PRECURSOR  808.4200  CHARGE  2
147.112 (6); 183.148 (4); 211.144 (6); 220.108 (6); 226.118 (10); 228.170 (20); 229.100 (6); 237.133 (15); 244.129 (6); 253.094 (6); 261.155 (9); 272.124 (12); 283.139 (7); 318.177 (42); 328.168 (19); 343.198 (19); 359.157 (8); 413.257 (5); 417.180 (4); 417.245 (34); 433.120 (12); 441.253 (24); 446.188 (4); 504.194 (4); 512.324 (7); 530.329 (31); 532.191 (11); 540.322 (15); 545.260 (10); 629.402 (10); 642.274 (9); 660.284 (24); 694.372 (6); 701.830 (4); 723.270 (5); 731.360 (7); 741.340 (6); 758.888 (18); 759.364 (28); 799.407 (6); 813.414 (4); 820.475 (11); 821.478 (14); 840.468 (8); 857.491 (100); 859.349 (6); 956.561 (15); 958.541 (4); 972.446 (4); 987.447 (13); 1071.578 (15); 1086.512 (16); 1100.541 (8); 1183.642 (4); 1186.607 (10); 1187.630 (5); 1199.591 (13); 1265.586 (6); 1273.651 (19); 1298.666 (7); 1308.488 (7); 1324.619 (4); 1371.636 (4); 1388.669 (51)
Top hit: VKDSDDVPMVLVGNK
How sure: 0.99
Lower-ranked matches: none
Chemical formula: C69H118N18O24S; Matched intensity: 73%; Bond coverage: 13 of 14; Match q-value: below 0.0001; Observed mass: 1614.825 Da; Order not shown by the fragments: P8-M9
Interpreted peaks:
147.112 → y1
211.144 → b2-17
228.170 → b2
229.100 → int(PM)
244.129 → y2-17
261.155 → y2
318.177 → y3
328.168 → int(VPM)
343.198 → b3
417.245 → y4
433.120 → int(DSDD)
441.253 → int(PMVL)
446.188 → int(KDSD)
530.329 → y5
540.322 → int(PMVLV)
545.260 → b5
629.402 → y6
642.274 → b6-18
660.284 → b6
741.340 → b7-18
758.888 → y14(2+)
799.407 → prec-18(2+)
840.468 → y8-17
857.491 → y8
956.561 → y9
987.447 → b9
1071.578 → y10
1086.512 → b10
1186.607 → y11
1199.591 → b11
1273.651 → y12
1298.666 → b12
1371.636 → y13-17
1388.669 → y13

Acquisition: Species: Homo sapiens. Sample details: material: retinal pigment epithelium, organelle-enriched fraction; clinical group: early AMD (Minnesota Grading System stage 2). The protein sample was treated with trypsin for digestion. The peptides were measured on Orbitrap Fusion Lumos.